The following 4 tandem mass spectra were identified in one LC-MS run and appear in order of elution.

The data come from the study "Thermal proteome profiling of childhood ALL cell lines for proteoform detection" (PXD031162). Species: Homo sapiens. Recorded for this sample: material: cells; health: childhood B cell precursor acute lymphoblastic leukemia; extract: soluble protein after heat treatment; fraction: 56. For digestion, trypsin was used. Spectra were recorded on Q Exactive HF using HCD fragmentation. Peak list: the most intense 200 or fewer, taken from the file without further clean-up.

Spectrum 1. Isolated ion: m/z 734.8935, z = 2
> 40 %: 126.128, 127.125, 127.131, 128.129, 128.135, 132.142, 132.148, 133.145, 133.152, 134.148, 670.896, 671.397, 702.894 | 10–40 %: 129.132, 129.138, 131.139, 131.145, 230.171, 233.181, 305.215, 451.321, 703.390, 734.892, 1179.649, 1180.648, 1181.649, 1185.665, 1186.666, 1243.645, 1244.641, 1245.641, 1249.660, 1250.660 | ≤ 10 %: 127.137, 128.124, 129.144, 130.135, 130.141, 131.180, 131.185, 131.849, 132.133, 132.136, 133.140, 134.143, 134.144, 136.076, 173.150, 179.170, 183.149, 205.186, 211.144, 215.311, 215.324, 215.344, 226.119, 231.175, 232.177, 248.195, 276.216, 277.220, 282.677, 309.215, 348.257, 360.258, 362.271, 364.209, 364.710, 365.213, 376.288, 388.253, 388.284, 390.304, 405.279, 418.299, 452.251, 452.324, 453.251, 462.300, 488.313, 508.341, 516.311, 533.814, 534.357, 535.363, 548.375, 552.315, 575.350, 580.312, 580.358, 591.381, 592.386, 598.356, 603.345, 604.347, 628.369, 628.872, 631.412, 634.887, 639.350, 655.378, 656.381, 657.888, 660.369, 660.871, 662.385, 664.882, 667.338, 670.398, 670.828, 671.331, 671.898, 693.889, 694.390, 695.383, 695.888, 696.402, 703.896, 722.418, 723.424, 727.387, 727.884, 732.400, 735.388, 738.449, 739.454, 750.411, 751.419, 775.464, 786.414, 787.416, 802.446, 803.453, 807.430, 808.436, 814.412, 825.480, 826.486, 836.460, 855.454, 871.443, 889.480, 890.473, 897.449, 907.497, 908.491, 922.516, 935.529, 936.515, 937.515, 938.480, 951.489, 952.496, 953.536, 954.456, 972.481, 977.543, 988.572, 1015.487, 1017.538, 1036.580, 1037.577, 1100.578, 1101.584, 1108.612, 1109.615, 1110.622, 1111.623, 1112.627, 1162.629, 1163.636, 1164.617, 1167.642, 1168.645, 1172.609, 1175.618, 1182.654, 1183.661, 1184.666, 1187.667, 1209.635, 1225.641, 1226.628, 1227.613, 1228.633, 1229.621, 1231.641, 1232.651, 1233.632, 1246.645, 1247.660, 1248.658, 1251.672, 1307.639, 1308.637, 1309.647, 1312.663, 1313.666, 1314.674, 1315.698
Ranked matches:
1. [TMTpro]-M[Oxidation]QSFGM[Oxidation]K[TMTpro] (probable)
Modifications: a TMTpro tag on the N-terminus, oxidation on M1, oxidation on M6 and a TMTpro tag on K7; Formula: C51[13C]14H107N11[15N]4O18S2; Calculated monoisotopic mass: 1467.7711 Da; Explained intensity: 63%; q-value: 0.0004; Protein match: D-3-phosphoglycerate dehydrogenase (PHGDH, O43175); Residues the ladder does not order: none
Assignments: y1 at 451.321, y2 at 598.356, y3 at 655.378, y4 at 802.446, y5 at 889.480, y6 at 1017.538, b1 at 452.251, b2 at 580.312, b3 at 667.338, b4 at 814.412, y2-64 at 534.357, y3-64 at 591.381, y4-64 at 738.449, y5-64 at 825.480, y6-64 at 953.536, b2-64 at 516.311, b3-64 at 603.345, b4-64 at 750.411, b5-64 at 807.430, a2 at 552.315, a3 at 639.350, a4 at 786.414, prec-64^2 at 702.894, prec^2 at 734.892, intact tag at 305.215, reporter ion at 126.128, reporter ion at 127.125, reporter ion at 127.131, reporter ion at 127.137, reporter ion at 128.124, reporter ion at 128.129, reporter ion at 128.135, reporter ion at 129.132, reporter ion at 129.138, reporter ion at 129.144, reporter ion at 130.135, reporter ion at 130.141, reporter ion at 131.139, reporter ion at 131.145, reporter ion at 132.133, reporter ion at 132.136, reporter ion at 132.142, reporter ion at 132.148, reporter ion at 133.140, reporter ion at 133.145, reporter ion at 133.152, reporter ion at 134.143, reporter ion at 134.144, reporter ion at 134.148, y1 isotope at 452.324, b1 isotope at 453.251, y2-64 isotope at 535.363, y3-64 isotope at 592.386, b3-64 isotope at 604.347, y3 isotope at 656.381, prec-64^2 isotope at 703.390, prec-64^2 2nd isotope at 703.896, prec^2 isotope at 735.388, y4-64 isotope at 739.454, b4-64 isotope at 751.419, a4 isotope at 787.416, y4 isotope at 803.453, b5-64 isotope at 808.436, y5-64 isotope at 826.486

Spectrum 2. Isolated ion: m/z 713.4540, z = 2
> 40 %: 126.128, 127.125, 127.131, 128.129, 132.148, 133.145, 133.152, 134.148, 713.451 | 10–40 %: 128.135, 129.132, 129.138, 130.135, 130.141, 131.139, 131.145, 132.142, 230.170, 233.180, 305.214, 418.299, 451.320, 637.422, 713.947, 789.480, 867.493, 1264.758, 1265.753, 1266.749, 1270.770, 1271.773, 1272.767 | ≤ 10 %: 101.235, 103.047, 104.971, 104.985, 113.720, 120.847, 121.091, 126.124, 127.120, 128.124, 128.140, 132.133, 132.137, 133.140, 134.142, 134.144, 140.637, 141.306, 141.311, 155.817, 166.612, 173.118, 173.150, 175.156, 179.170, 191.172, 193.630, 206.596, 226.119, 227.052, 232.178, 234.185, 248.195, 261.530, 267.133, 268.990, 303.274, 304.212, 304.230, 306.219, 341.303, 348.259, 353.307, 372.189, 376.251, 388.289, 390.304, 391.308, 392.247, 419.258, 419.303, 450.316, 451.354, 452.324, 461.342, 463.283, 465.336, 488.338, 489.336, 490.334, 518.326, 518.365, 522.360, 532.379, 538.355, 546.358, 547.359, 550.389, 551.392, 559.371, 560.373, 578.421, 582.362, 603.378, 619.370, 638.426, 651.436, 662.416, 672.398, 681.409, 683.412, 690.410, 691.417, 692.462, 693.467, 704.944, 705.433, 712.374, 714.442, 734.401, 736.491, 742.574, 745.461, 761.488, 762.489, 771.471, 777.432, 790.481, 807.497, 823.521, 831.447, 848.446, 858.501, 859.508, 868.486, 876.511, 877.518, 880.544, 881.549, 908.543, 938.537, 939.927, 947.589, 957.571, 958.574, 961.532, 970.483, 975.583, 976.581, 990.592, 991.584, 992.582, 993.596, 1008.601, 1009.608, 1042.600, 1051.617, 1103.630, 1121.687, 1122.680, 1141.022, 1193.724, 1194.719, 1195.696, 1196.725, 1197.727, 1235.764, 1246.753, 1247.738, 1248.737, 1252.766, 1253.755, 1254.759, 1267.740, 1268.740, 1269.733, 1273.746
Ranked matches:
1. [TMTpro]-LQGSVSVK[TMTpro] (confident)
Modifications: a TMTpro tag on the N-terminus and a TMTpro tag on K8; Formula: C51[13C]14H114N12[15N]4O18; Calculated monoisotopic mass: 1424.8848 Da; Explained intensity: 78%; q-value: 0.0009; Protein match: Dedicator of cytokinesis protein 10 (DOCK10, Q96BY6); Residues the ladder does not order: none
Assignments: y1 at 451.320, y2 at 550.389, y3 at 637.422, y4 at 736.491, y5 at 823.521, y6 at 880.544, y7 at 1008.601, b1 at 418.299, b2 at 546.358, b3 at 603.378, b4 at 690.410, b5 at 789.480, b6 at 876.511, b7 at 975.583, y2-18 at 532.379, y7-18 at 990.592, y7-17 at 991.584, b4-18 at 672.398, b5-18 at 771.471, b6-18 at 858.501, b7-18 at 957.571, a1 at 390.304, a2 at 518.365, a4 at 662.416, a5 at 761.488, a7 at 947.589, prec-17^2 at 704.944, prec^2 at 713.451, int. QGSV at 372.189, intact tag at 305.214, reporter ion at 126.124, reporter ion at 126.128, reporter ion at 127.120, reporter ion at 127.125, reporter ion at 127.131, reporter ion at 128.124, reporter ion at 128.129, reporter ion at 128.135, reporter ion at 128.140, reporter ion at 129.132, reporter ion at 129.138, reporter ion at 130.135, reporter ion at 130.141, reporter ion at 131.139, reporter ion at 131.145, reporter ion at 132.133, reporter ion at 132.137, reporter ion at 132.142, reporter ion at 132.148, reporter ion at 133.140, reporter ion at 133.145, reporter ion at 133.152, reporter ion at 134.142, reporter ion at 134.144, reporter ion at 134.148, intact tag isotope at 306.219, a1 isotope at 391.308, b1 isotope at 419.303, y1 isotope at 452.324, b2 isotope at 547.359, y2 isotope at 551.392, y3 isotope at 638.426, b4 isotope at 691.417, prec^2 isotope at 713.947, a5 isotope at 762.489, b5 isotope at 790.481, b6-18 isotope at 859.508, b6 isotope at 877.518, y6 isotope at 881.549, b7-18 isotope at 958.574, b7 isotope at 976.581, y7-17 isotope at 992.582, y7 isotope at 1009.608

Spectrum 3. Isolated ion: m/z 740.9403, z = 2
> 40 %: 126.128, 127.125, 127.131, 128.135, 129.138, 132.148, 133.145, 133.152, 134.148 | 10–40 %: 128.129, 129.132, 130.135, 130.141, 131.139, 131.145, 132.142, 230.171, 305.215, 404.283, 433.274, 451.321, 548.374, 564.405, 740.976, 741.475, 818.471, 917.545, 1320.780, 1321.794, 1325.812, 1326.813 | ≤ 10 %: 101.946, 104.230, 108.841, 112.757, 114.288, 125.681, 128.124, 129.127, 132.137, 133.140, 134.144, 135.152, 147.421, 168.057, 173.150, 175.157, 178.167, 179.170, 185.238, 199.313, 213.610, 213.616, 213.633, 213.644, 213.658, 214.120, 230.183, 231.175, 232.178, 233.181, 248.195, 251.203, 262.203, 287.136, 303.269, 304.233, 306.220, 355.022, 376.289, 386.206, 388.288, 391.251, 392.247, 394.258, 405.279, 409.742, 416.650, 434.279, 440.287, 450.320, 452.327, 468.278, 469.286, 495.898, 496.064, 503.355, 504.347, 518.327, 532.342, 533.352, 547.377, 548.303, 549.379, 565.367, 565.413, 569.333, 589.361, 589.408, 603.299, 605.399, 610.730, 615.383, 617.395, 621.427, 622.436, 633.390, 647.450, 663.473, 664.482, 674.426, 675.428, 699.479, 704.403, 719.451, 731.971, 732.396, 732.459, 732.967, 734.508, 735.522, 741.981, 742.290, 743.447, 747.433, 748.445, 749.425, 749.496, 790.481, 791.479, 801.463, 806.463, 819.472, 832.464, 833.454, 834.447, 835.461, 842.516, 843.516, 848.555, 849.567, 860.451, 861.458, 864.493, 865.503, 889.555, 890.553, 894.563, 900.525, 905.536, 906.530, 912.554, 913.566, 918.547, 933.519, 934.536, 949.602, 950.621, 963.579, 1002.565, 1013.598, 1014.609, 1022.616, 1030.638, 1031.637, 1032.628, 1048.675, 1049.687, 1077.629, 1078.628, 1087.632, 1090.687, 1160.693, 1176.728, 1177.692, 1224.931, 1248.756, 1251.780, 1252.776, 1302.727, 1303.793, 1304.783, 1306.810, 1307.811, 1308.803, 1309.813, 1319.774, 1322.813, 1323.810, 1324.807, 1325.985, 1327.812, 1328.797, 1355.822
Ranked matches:
1. [TMTpro]-YTYQGLK[TMTpro] (confident)
Modifications: a TMTpro tag on the N-terminus and a TMTpro tag on K7; Formula: C57[13C]14H111N11[15N]4O18; Calculated monoisotopic mass: 1479.8583 Da; Explained intensity: 63%; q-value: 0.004; Protein match: Signal transducer and activator of transcription 2 (STAT2, P52630); Residues the ladder does not order: none
Assignments: y1 at 451.321, y2 at 564.405, y3 at 621.427, y4 at 749.496, y5 at 912.554, y6 at 1013.598, b1 at 468.278, b2 at 569.333, b3 at 732.396, b4 at 860.451, y2-17 at 547.377, y4-17 at 732.459, a1 at 440.287, a3 at 704.403, intact tag at 305.215, reporter ion at 126.128, reporter ion at 127.125, reporter ion at 127.131, reporter ion at 128.124, reporter ion at 128.129, reporter ion at 128.135, reporter ion at 129.127, reporter ion at 129.132, reporter ion at 129.138, reporter ion at 130.135, reporter ion at 130.141, reporter ion at 131.139, reporter ion at 131.145, reporter ion at 132.137, reporter ion at 132.142, reporter ion at 132.148, reporter ion at 133.140, reporter ion at 133.145, reporter ion at 133.152, reporter ion at 134.144, reporter ion at 134.148, reporter ion at 135.152, intact tag isotope at 306.220, y1 isotope at 452.327, y2 isotope at 565.413, b4 isotope at 861.458, y6 isotope at 1014.609

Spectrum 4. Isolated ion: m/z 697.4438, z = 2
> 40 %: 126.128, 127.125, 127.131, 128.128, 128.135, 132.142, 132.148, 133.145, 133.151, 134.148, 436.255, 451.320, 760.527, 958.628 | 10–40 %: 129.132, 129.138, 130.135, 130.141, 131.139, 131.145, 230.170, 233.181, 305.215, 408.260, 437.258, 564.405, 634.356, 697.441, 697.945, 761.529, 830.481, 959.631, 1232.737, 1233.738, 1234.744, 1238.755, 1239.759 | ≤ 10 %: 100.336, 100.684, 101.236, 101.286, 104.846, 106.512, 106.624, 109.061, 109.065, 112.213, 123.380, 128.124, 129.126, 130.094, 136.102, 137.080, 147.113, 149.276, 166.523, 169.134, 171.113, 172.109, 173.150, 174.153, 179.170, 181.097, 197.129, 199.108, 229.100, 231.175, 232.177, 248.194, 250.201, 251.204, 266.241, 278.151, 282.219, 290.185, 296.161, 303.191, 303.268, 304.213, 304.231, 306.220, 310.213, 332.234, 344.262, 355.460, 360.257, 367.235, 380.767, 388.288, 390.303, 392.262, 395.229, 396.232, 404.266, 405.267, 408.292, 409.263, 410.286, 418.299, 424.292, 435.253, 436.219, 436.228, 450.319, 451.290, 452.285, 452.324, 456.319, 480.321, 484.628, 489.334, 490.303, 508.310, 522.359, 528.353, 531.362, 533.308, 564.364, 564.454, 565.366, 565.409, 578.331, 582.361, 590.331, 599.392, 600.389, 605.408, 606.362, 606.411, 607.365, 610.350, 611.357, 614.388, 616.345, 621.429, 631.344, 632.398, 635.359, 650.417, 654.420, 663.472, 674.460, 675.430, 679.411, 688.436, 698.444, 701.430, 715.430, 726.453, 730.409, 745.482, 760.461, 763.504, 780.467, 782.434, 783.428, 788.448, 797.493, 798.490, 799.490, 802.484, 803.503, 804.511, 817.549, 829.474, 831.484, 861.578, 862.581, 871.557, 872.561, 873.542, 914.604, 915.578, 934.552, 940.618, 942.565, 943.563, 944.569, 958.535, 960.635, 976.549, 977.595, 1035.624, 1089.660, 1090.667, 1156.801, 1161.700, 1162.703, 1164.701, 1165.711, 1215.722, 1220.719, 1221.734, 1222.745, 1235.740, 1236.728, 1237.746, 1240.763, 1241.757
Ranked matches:
1. [TMTpro]-MPTPVIK[TMTpro] (confident)
Modifications: a TMTpro tag on the N-terminus and a TMTpro tag on K7; Formula: C52[13C]14H114N10[15N]4O15S; Calculated monoisotopic mass: 1392.8660 Da; Explained intensity: 83%; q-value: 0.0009; Protein match: Fumarate hydratase, mitochondrial (FH, P07954); Residues the ladder does not order: none
Assignments: y1 at 451.320, y2 at 564.405, y3 at 663.472, y4 at 760.527, y4^2 at 380.767, y5 at 861.578, y6 at 958.628, b1 at 436.255, b2 at 533.308, b3 at 634.356, b5 at 830.481, b6 at 943.563, y6-18 at 940.618, b3-18 at 616.345, a1 at 408.260, a3 at 606.362, a5 at 802.484, prec-18^2 at 688.436, prec^2 at 697.441, int. PV-28 at 169.134, int. PT-28 at 171.113, int. PT-18 at 181.097, int. PV at 197.129, int. PT at 199.108, int. PTP-18 at 278.151, int. PTP at 296.161, int. PVI at 310.213, int. PTPV at 395.229, int. PTPVI at 508.310, intact tag at 305.215, reporter ion at 126.128, reporter ion at 127.125, reporter ion at 127.131, reporter ion at 128.124, reporter ion at 128.128, reporter ion at 128.135, reporter ion at 129.126, reporter ion at 129.132, reporter ion at 129.138, reporter ion at 130.135, reporter ion at 130.141, reporter ion at 131.139, reporter ion at 131.145, reporter ion at 132.142, reporter ion at 132.148, reporter ion at 133.145, reporter ion at 133.151, reporter ion at 134.148, intact tag isotope at 306.220, int. PTPV isotope at 396.232, a1 isotope at 409.263, b1 isotope at 437.258, y1 isotope at 452.324, y2 isotope at 565.409, a3 isotope at 607.365, b3 isotope at 635.359, prec^2 isotope at 697.945, prec^2 2nd isotope at 698.444, y4 isotope at 761.529, b5 isotope at 831.484, y5 isotope at 862.581, b6 isotope at 944.569, y6 isotope at 959.631, y6 2nd isotope at 960.635